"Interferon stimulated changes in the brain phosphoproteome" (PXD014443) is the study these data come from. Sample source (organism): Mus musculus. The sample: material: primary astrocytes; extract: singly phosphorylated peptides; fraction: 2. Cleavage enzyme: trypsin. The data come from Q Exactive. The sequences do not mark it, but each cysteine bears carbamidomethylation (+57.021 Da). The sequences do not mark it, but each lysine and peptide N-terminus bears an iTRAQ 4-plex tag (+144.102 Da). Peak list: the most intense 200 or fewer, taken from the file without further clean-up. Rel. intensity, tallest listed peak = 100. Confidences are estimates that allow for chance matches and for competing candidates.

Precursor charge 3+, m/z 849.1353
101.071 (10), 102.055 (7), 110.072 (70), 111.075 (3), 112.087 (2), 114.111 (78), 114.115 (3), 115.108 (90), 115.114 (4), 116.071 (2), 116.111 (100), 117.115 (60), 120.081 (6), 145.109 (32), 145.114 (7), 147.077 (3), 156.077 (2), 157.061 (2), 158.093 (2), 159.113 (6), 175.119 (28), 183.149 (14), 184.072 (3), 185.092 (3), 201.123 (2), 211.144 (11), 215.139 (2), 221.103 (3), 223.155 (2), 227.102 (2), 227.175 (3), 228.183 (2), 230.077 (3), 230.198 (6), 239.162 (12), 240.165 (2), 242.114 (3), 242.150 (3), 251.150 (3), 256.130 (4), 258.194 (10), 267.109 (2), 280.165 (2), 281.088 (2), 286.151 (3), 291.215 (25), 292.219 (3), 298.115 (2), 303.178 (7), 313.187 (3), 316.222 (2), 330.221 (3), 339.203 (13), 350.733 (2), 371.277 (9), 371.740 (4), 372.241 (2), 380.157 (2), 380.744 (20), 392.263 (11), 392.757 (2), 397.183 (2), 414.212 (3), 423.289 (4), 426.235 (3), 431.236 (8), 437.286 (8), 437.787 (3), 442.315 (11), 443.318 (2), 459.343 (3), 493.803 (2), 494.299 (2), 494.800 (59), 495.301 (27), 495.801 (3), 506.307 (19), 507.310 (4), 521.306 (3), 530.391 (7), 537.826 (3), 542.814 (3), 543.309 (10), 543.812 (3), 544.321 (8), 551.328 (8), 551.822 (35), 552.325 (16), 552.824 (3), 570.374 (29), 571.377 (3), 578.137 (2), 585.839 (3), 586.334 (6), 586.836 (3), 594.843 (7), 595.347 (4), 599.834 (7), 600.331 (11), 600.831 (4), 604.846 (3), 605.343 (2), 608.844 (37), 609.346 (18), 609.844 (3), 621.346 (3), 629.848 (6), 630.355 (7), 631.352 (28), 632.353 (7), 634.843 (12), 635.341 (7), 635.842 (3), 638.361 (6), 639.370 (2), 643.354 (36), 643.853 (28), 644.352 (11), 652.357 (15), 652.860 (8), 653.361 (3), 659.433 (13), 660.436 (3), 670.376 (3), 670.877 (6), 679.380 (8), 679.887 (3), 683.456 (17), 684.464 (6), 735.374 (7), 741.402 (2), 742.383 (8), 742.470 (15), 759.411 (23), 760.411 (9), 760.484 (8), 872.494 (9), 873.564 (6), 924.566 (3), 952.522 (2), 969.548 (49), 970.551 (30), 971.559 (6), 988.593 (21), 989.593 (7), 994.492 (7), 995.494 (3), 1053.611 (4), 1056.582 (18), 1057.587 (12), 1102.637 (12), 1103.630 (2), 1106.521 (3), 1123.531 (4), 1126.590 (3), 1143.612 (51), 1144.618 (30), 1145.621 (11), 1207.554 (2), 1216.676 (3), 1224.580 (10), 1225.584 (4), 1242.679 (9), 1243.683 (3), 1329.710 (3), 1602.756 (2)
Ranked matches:
1) LKETIDNNSVSSPLQSLQQR (99%)
Monoisotopic mass: 2544.3751 Da
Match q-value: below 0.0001
Protein's organism: Mus musculus
Order not fixed by the main ion series: none
Peak identities:
mz,ion
175.119,y1 +R
303.178,y2 +Q
431.236,y3 +Q
544.321,y4 +L
631.352,y5 +S
759.411,y6 +Q
872.494,y7 +L
969.548,y8 +P
1056.582,y9 +S
1143.612,y10 +S
1242.679,y11 +V
1329.710,y12 +S
258.194,b1 +L
530.391,b2 +K
659.433,b3 +E
330.221,b3 2+
760.484,b4 +T
380.744,b4 2+
873.564,b5 +I
437.286,b5 2+
988.593,b6 +D
494.800,b6 2+
1102.637,b7 +N
551.822,b7 2+
1216.676,b8 +N
608.844,b8 2+
652.357,b9 2+ +S
158.093,y1-NH3
286.151,y2-NH3
414.212,y3-NH3
741.402,y6-H2O
742.383,y6-NH3
952.522,y8-NH3
1126.590,y10-NH3
742.470,b4-H2O
371.740,b4-H2O 2+
542.814,b7-H2O 2+
543.309,b7-NH3 2+
599.834,b8-H2O 2+
600.331,b8-NH3 2+
643.354,b9-H2O 2+
230.198,a1
183.149,int(PL-CO)
185.092,int(SP)
201.123,int(SL)
211.144,int(PL)
215.139,int(TI)
230.077,int(DN)
242.150,int(LQ)
339.203,int(PLQ)
426.235,int(SPLQ)
101.071,imm(Q)
102.055,imm(E)
112.087,imm(R-NH3)
145.109,whole tag
114.111,reporter
114.115,reporter
115.108,reporter
115.114,reporter
116.111,reporter
117.115,reporter
372.241,b4-H2O 2+ isotope
437.787,b5 2+ isotope
495.301,b6 2+ isotope
495.801,b6 2+ 2nd isotope
543.812,b7-NH3 2+ isotope
552.325,b7 2+ isotope
552.824,b7 2+ 2nd isotope
600.831,b8-NH3 2+ isotope
609.346,b8 2+ isotope
609.844,b8 2+ 2nd isotope
632.353,y5 isotope
643.853,b9-H2O 2+ isotope
644.352,b9-H2O 2+ 2nd isotope
652.860,b9 2+ isotope
653.361,b9 2+ 2nd isotope
660.436,b3 isotope
760.411,y6 isotope
970.551,y8 isotope
971.559,y8 2nd isotope
989.593,b6 isotope
1057.587,y9 isotope
1144.618,y10 isotope
1145.621,y10 2nd isotope
1243.683,y11 isotope